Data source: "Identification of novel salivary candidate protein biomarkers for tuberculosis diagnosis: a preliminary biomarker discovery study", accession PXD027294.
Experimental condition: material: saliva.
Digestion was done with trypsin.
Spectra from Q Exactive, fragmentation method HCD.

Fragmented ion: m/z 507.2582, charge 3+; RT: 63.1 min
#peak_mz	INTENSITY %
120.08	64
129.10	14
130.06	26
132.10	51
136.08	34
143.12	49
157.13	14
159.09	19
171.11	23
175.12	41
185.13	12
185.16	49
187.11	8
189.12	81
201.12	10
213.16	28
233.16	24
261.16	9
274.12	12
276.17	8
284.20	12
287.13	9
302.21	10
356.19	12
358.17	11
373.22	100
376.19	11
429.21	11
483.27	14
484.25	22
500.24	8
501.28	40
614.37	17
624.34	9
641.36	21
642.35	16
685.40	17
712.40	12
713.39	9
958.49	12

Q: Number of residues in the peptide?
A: Its length is 13 residues.

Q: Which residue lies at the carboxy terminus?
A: Arginine, written R.

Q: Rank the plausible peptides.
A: FLDWSGEALQPTR
Estimated probability: 99%

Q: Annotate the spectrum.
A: 120.08 imm. F, 157.13 internal-AL-CO, 159.09 imm. W, 175.12 y1+, 185.13 internal-AL, 187.11 y3++, 233.16 a2+, 261.16 b2+, 274.12 internal-WS, 276.17 y2+, 356.19 y3-NH3+, 358.17 b3-H2O+, 373.22 y3+, 376.19 b3+, 483.27 y4-H2O+, 484.25 y4-NH3+, 501.28 y4+, 614.37 y5+, 685.40 y6+, 958.49 y9+

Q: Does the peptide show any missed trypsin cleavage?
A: No, none.

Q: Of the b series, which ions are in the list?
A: b2 and b3.

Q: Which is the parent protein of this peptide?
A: BPI fold-containing family B member 2 (BPIFB2, Q8N4F0), residues 56 to 68.

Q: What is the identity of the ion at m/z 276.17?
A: The signal at m/z 276.17 corresponds to y2+, namely the last 2 residues (TR), charge 1+.